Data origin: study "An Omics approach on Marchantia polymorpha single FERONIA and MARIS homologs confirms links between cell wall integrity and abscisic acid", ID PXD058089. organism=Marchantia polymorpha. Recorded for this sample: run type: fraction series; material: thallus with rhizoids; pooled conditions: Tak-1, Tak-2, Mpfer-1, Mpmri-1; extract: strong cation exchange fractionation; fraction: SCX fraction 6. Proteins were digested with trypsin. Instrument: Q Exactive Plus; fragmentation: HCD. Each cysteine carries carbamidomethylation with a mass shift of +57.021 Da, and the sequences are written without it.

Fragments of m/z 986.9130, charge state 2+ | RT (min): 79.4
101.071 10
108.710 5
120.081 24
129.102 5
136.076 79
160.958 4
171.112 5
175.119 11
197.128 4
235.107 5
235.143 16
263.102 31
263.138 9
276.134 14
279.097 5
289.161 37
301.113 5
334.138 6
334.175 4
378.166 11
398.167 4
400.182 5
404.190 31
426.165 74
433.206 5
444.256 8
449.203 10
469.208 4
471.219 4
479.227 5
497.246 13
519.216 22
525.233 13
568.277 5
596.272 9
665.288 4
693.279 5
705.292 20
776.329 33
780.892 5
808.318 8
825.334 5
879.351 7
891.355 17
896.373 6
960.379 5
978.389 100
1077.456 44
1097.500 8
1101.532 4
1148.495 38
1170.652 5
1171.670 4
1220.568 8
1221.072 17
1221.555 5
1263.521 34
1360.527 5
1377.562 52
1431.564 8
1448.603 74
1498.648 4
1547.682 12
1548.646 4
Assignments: 175.119: y1; 289.161: y2; 404.190: y3; 519.216: y4; 705.292: y5; 776.329: y6; 891.355: y7; 978.389: y8; 1077.456: y9; 1148.495: y10; 1263.521: y11; 1377.562: y12; 1448.603: y13; 1547.682: y14; 263.102: b2; 426.165: b3; 525.233: b4; 596.272: b5; 825.334: b7; 896.373: b8; 960.379: y8-H2O; 1360.527: y12-NH3; 1431.564: y13-NH3; 808.318: b7-NH3; 879.351: b8-NH3; 235.107: a2; 398.167: a3; 568.277: a5; 171.112: int. VA; 235.143: int. YV-CO; 263.138: int. YV; 279.097: int. DY; 301.113: int. AND; 334.175: int. YVA; 378.166: int. DYV; 400.182: int. VAND; 449.203: int. DYVA; 120.081: immonium F; 136.076: immonium Y
Candidate sequences:
#1 FDYVANDAVSDAWDDNR (prob. 90%)
PTMs: none
Formula: C85H117N23O32
Calculated monoisotopic mass: 1971.8235 Da
Matched intensity: 85%
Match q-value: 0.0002
From protein: Uncharacterized protein (AXG93_399s1250, A0A176WL04)
Protein positions: 2154-2170
Taxon: Marchantia polymorpha
Observed mass: 1971.811 Da
Residues whose order the peaks leave open: F1-D2